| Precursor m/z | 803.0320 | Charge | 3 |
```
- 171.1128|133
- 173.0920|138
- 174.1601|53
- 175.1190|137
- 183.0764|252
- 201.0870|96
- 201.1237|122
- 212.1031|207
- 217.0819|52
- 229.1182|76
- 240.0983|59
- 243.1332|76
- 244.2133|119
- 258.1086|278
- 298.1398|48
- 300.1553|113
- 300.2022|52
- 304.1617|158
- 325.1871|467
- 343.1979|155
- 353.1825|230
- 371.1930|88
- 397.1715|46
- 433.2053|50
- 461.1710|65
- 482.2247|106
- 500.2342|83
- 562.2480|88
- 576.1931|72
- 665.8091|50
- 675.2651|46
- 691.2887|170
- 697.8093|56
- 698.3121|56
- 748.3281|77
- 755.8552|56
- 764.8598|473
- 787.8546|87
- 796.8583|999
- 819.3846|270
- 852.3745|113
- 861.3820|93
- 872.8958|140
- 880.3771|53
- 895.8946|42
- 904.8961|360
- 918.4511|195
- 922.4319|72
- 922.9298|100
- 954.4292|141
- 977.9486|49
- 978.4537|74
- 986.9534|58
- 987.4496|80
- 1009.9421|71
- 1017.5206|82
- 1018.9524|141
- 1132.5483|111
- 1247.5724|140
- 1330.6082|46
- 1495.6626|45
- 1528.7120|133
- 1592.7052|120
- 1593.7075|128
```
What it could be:
1) EAGIEVSEPTM(ox)DDVVKEEEER - 99%
Modifications: oxidation on M11
Chemical formula: C98H159N25O43S
Calculated monoisotopic mass: 2406.0744 Da
Matched intensity: 86%
Protein: Calponin-homology (CH) domain-containing protein (EHI_154330, C4M596)
Residues: 813-833
Taxon: Entamoeba histolytica
Observed mass: 2406.074 Da
Order not fixed by the main ion series: E1-A2
Ion assignments:
171.1128: internal GI
173.0920: a2
175.1190: y1
183.0764: b2-H2O
201.0870: b2
201.1237: internal EV-CO
217.0819: internal SE
229.1182: internal EV
240.0983: b3-H2O
243.1332: internal IE
258.1086: b3
300.1553: internal GIE
304.1617: y2
343.1979: a4
353.1825: b4-H2O
371.1930: b4
433.2053: y3
461.1710: internal PTM(ox)D
482.2247: b5-H2O
500.2342: b5
562.2480: y4
576.1931: internal PTM(ox)DD
665.8091: y11-CH4SO^2+
675.2651: internal PTM(ox)DDV
691.2887: y5
697.8093: y11^2+
698.3121: y11^2+ M+1
748.3281: y12^2+
764.8598: y13-CH4SO^2+
787.8546: y13-H2O^2+
796.8583: y13^2+
819.3846: y6
852.3745: y14-H2O^2+
861.3820: y14^2+
872.8958: y15-CH4SO^2+
895.8946: y15-H2O^2+
904.8961: y15^2+
918.4511: y7
922.4319: y16-CH4SO^2+
922.9298: y16-CH4SO^2+ M+1
954.4292: y16^2+
986.9534: y17-CH4SO^2+
987.4496: y17-CH4SO^2+ M+1
1009.9421: y17-H2O^2+
1017.5206: y8
1018.9524: y17^2+
1132.5483: y9
1247.5724: y10
1330.6082: y11-CH4SO
1495.6626: y12
1528.7120: y13-CH4SO
1592.7052: y13
1593.7075: y13 M+1

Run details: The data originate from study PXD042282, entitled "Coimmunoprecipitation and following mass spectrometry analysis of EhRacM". organism=Entamoeba histolytica HM-1:IMSS. Recorded for this sample: strain: HM-1:IMSS; material: trophozoites; genotype: HA-EhRacM overexpression; treatment: DSP crosslinking; medium: BIS medium; extract: anti-HA co-immunoprecipitation eluate. Proteins were proteolysed with trypsin. Spectrometer: Orbitrap Fusion Lumos.